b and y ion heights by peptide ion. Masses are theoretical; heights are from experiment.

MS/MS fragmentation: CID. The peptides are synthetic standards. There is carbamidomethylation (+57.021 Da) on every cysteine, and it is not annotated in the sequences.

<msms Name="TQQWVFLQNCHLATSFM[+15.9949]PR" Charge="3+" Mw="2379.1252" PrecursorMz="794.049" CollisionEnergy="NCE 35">
<m_z>230.114 272.172 283.641 358.172 413.200 419.207 469.742 538.271 544.251 566.276 618.287 643.320 653.308 675.308 721.835 739.337 754.355 778.377 813.896 825.392 864.420 869.414 903.472 907.936 918.948 938.476 1011.987 1031.531 1054.988 1076.017 1103.514 1145.574 1349.609 1442.663</m_z>
<intensity>30 20 10 80 10 20 30 30 150 50 40 160 60 230 40 270 130 130 20 60 70 959 60 40 649 40 380 60 20 999 10 40 10 10</intensity>
<assignment>"b2" "y2" "y4²⁺" "b3" "y7²⁺" "y3" "y8²⁺" "y9²⁺" "b4" "y4" "y10²⁺" "b5" "y5" "y11²⁺" "b11²⁺" "y12²⁺" "y6" "b12²⁺" "b13²⁺" "y7" "b14²⁺" "y14²⁺" "b7" "b15²⁺" "y15²⁺" "y8" "y16²⁺" "b8" "b17²⁺" "y17²⁺" "b18²⁺" "b9" "y11" "b11"</assignment>
</msms>

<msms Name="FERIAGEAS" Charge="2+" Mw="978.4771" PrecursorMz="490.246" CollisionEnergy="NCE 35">
<m_z>177.087 277.118 306.130 363.151 402.206 416.712 433.219 434.188 437.725 546.303 547.272 617.341 674.362 703.373 803.405 874.442</m_z>
<intensity>100 50 10 60 90 30 50 40 999 70 40 170 30 70 310 130</intensity>
<assignment>"y2" "b2" "y3" "y4" "b7²⁺" "y8²⁺" "b3" "y5" "b8²⁺" "b4" "y6" "b5" "b6" "y7" "b7" "b8"</assignment>
</msms>

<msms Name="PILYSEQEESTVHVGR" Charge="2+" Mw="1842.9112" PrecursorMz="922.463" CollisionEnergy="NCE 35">
<m_z>324.228 331.209 442.733 468.268 487.292 567.336 571.283 574.324 635.805 668.384 679.321 703.366 755.416 757.362 760.852 806.896 817.394 831.425 835.407 873.936 884.458 960.467 1013.501 1089.510 1141.560 1176.542 1270.602 1277.590 1357.634 1376.658 1513.717 1520.698 1612.785 1633.782 1669.807</m_z>
<intensity>161 182 10 827 121 232 20 71 30 232 252 71 646 30 394 20 999 172 20 91 565 172 464 293 474 111 383 40 878 50 343 383 515 131 91</intensity>
<assignment>"b3" "y3" "y8²⁺" "y4" "b4" "y5" "y10²⁺" "b5" "y11²⁺" "y6" "y12²⁺" "b6" "y7" "b13²⁺" "y13²⁺" "b14²⁺" "y14²⁺" "b7" "b15²⁺" "y15²⁺" "y8" "b8" "y9" "b9" "y10" "b10" "y11" "b11" "y12" "b12" "b13" "y13" "b14" "y14" "b15"</assignment>
</msms>

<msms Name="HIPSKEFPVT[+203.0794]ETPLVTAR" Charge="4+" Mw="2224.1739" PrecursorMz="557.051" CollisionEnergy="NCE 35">
<m_z>175.119 223.640 246.156 251.150 328.708 347.204 348.203 379.232 443.753 446.272 447.235 468.751 490.249 518.285 523.931 559.356 593.977 597.656 627.000 656.409 659.018 660.682 670.348 684.361 692.373 696.712 734.870 757.457 767.412 785.393 839.441 886.499 890.462 939.996 1035.562</m_z>
<intensity>10 60 40 50 999 320 70 120 20 549 140 20 70 200 390 10 200 10 260 490 30 140 100 290 10 10 350 30 30 849 20 20 250 10 20</intensity>
<assignment>"y1" "y4²⁺" "y2" "b2" "y6²⁺" "y3" "b3" "y7²⁺" "y8²⁺" "y4" "b10³⁺" "b8²⁺" "b11³⁺" "b9²⁺" "b12³⁺" "y5" "b14³⁺" "y14³⁺" "b15³⁺" "y6" "y16³⁺" "b16³⁺" "b10²⁺" "b17³⁺" "b6" "y17³⁺" "b11²⁺" "y7" "y12²⁺" "b12²⁺" "b7" "y8" "b14²⁺" "b15²⁺" "b9"</assignment>
</msms>

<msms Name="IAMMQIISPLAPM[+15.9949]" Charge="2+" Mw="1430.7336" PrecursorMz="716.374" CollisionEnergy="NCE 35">
<m_z>263.106 334.143 544.280 575.268 631.312 688.352 744.396 801.436 857.480 888.468 985.521 1098.605 1169.642</m_z>
<intensity>350 100 280 50 999 140 90 809 60 170 20 180 689</intensity>
<assignment>"y2" "y3" "y5" "b5" "y6" "b6" "y7" "b7" "y8" "b8" "b9" "b10" "b11"</assignment>
</msms>

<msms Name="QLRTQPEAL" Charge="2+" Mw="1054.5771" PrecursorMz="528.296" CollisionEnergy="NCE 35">
<m_z>203.139 362.709 398.251 407.725 427.230 429.234 462.749 464.267 499.299 627.357 658.341 814.442 853.453 924.490</m_z>
<intensity>70 10 30 10 220 390 999 20 20 380 10 30 120 30</intensity>
<assignment>"y2" "b6²⁺" "b3" "y7²⁺" "b7²⁺" "y4" "b8²⁺" "y8²⁺" "b4" "b5" "y6" "y7" "b7" "b8"</assignment>
</msms>

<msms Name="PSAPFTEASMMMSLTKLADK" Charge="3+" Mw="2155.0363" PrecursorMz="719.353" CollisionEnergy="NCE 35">
<m_z>256.129 438.263 446.261 503.784 569.304 574.356 634.824 675.404 678.340 730.341 778.380 788.488 801.378 828.904 875.520 888.410 902.438 912.441 950.964 986.483 1005.473 1006.560 1019.450 1029.999 1137.601 1150.491</m_z>
<intensity>40 10 20 20 10 20 20 60 20 30 20 30 20 40 50 20 80 10 999 400 70 80 30 350 30 10</intensity>
<assignment>"b3" "y8²⁺" "y4" "y9²⁺" "y10²⁺" "y5" "y11²⁺" "y6" "y12²⁺" "b7" "y14²⁺" "y7" "b8" "y15²⁺" "y8" "b9" "y16²⁺" "b17²⁺" "y17²⁺" "y18²⁺" "b19²⁺" "y9" "b10" "y19²⁺" "y10" "b11"</assignment>
</msms>

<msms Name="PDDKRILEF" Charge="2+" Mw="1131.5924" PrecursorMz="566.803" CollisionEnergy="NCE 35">
<m_z>166.086 213.087 295.129 328.114 363.201 403.250 408.213 419.743 456.209 460.764 484.264 518.277 521.297 612.310 677.398 725.394 805.493 838.478 920.520 967.521 1035.547</m_z>
<intensity>30 120 40 250 20 130 10 280 40 999 959 130 30 60 100 90 270 240 200 90 60</intensity>
<assignment>"y1" "b2" "y2" "b3" "b6²⁺" "y6²⁺" "y3" "b7²⁺" "b4" "y7²⁺" "b8²⁺" "y8²⁺" "y4" "b5" "y5" "b6" "y6" "b7" "y7" "b8" "y8"</assignment>
</msms>

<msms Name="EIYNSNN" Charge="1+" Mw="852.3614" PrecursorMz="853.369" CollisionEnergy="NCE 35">
<m_z>334.136 448.179 520.240 607.272 611.242 721.315 724.326</m_z>
<intensity>40 120 210 360 749 999 80</intensity>
<assignment>"y3" "y4" "b4" "b5" "y5" "b6" "y6"</assignment>
</msms>

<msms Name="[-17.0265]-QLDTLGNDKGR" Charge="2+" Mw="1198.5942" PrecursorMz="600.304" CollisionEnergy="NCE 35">
<m_z>175.119 225.123 232.140 323.667 340.150 360.235 380.209 430.733 441.198 475.262 488.246 554.282 589.305 611.304 646.327 759.411 840.373 860.458 1025.490</m_z>
<intensity>10 50 60 70 40 340 100 569 400 100 120 50 90 30 999 200 40 20 10</intensity>
<assignment>"y1" "b2" "y2" "y6²⁺" "b3" "y3" "y7²⁺" "y8²⁺" "b4" "y4" "y9²⁺" "b5" "y5" "b6" "y6" "y7" "b8" "y8" "b10"</assignment>
</msms>

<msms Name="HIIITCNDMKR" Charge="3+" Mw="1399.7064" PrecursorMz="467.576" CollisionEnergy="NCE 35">
<m_z>175.119 217.631 251.150 275.144 289.687 303.214 332.166 364.234 369.702 412.181 426.723 434.254 477.318 484.237 519.247 549.281 575.789 578.366 613.805 632.331 663.324 738.397 823.355 924.403 967.467</m_z>
<intensity>40 40 190 20 20 30 20 60 30 50 10 70 80 10 150 70 999 40 10 340 100 20 40 70 20</intensity>
<assignment>"y1" "y3²⁺" "b2" "y4²⁺" "b5²⁺" "y2" "y5²⁺" "b3" "b6²⁺" "y6²⁺" "b7²⁺" "y3" "b4" "b8²⁺" "y8²⁺" "y4" "y9²⁺" "b5" "b10²⁺" "y10²⁺" "y5" "b6" "y6" "y7" "b8"</assignment>
</msms>

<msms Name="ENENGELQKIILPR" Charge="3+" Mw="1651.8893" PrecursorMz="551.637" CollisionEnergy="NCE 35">
<m_z>175.119 244.093 249.674 272.172 306.216 370.263 373.135 385.256 434.292 487.178 490.834 498.340 521.744 544.200 555.356 578.286 583.866 611.424 634.828 640.888 673.242 691.370 705.409 762.431</m_z>
<intensity>20 30 40 110 20 250 10 529 80 50 220 999 30 10 60 30 509 150 20 410 30 10 230 140</intensity>
<assignment>"y1" "b2" "y4²⁺" "y2" "y5²⁺" "y6²⁺" "b3" "y3" "y7²⁺" "b4" "y8²⁺" "y4" "b9²⁺" "b5" "y9²⁺" "b10²⁺" "y10²⁺" "y5" "b11²⁺" "y11²⁺" "b6" "b12²⁺" "y12²⁺" "y13²⁺"</assignment>
</msms>

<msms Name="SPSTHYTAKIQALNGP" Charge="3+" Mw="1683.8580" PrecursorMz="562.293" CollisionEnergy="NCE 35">
<m_z>173.092 185.092 272.124 287.135 337.151 373.172 387.674 400.219 423.193 456.269 471.256 487.241 510.231 543.783 599.315 607.812 643.330 656.854 673.294 699.872 707.378 712.399 750.894 756.894 774.342 785.405 799.420 845.379 911.531 973.474</m_z>
<intensity>50 30 10 30 20 20 50 20 30 20 70 110 50 589 70 310 350 60 30 969 30 20 60 579 30 999 10 50 10 20</intensity>
<assignment>"y2" "b2" "b3" "y3" "b6²⁺" "b4" "b7²⁺" "y4" "b8²⁺" "y9²⁺" "y5" "b9²⁺" "b5" "b10²⁺" "y6" "b11²⁺" "b12²⁺" "y12²⁺" "b6" "b13²⁺" "y13²⁺" "y7" "y14²⁺" "b14²⁺" "b7" "b15²⁺" "y15²⁺" "b8" "y9" "b9"</assignment>
</msms>

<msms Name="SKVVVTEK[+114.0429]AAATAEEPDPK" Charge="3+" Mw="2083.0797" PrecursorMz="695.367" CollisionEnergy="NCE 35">
<m_z>216.134 244.166 315.203 357.669 359.193 372.219 414.271 443.711 456.245 479.230 493.287 513.340 514.748 528.806 550.267 564.325 585.288 599.843 614.387 650.367 671.336 685.886 714.330 735.857 743.430 750.407 785.368 786.381 814.928 835.915 863.455 885.449 886.415 920.968 934.984 957.452 969.494 985.568 1028.490 1056.605 1099.527 1127.642 1198.679</m_z>
<intensity>30 250 50 10 10 20 140 30 140 20 40 240 60 70 30 120 100 140 90 220 80 160 260 40 130 90 230 160 260 110 30 120 320 999 150 180 30 50 80 50 40 40 20</intensity>
<assignment>"b2" "y2" "b3" "y6²⁺" "y3" "b7²⁺" "b4" "y8²⁺" "y4" "y9²⁺" "b8²⁺" "b5" "y10²⁺" "b9²⁺" "y11²⁺" "b10²⁺" "y5" "b11²⁺" "b6" "b12²⁺" "y12²⁺" "b13²⁺" "y6" "y13²⁺" "b7" "b14²⁺" "y7" "y14²⁺" "b15²⁺" "y15²⁺" "b16²⁺" "y16²⁺" "y8" "b17²⁺" "y17²⁺" "y9" "b18²⁺" "b8" "y10" "b9" "y11" "b10" "b11"</assignment>
</msms>